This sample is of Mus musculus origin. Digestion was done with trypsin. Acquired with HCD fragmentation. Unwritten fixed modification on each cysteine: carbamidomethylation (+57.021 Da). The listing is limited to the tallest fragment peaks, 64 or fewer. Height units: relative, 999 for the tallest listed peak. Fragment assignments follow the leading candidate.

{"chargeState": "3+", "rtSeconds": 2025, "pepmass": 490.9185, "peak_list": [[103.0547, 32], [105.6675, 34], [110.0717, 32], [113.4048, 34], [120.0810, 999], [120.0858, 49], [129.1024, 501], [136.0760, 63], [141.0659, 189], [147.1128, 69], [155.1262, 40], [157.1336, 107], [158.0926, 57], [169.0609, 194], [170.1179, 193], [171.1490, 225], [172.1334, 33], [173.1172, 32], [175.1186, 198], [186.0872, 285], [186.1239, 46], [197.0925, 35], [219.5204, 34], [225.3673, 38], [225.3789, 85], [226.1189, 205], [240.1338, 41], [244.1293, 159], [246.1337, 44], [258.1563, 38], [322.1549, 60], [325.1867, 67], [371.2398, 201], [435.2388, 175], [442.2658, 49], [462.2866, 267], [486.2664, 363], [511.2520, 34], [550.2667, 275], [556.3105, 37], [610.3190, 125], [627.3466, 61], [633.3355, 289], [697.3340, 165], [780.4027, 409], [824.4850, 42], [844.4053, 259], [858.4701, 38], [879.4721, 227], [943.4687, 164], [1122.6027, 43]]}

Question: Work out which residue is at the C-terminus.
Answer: Arginine (R)

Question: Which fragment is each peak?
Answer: 120.0810 is Imm-F, 158.0926 is a(2), 169.0609 is b(2)-17, 175.1186 is y(1), 186.0872 is b(2), 244.1293 is int DK, 258.1563 is y(2)-64, 322.1549 is y(2), 371.2398 is y(3)-64, 435.2388 is y(3), 442.2658 is int VDKV, 486.2664 is y(4)-64, 511.2520 is b(5)-17, 550.2667 is y(4), 610.3190 is b(6)-17, 627.3466 is b(6), 633.3355 is y(5)-64, 697.3340 is y(5), 780.4027 is y(6)-64, 844.4053 is y(6), 879.4721 is y(7)-64, 943.4687 is y(7), 1122.6027 is y(9)-64

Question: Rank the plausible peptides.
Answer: ANVDKVFFDLM[+15.9949]R
Assignment confidence: near certain, 99%

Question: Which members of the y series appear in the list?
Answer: y1, y2, y3, y4, y5, y6 and y7.

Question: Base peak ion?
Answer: m/z 120.0810 represents Imm-F, namely the immonium ion of phenylalanine.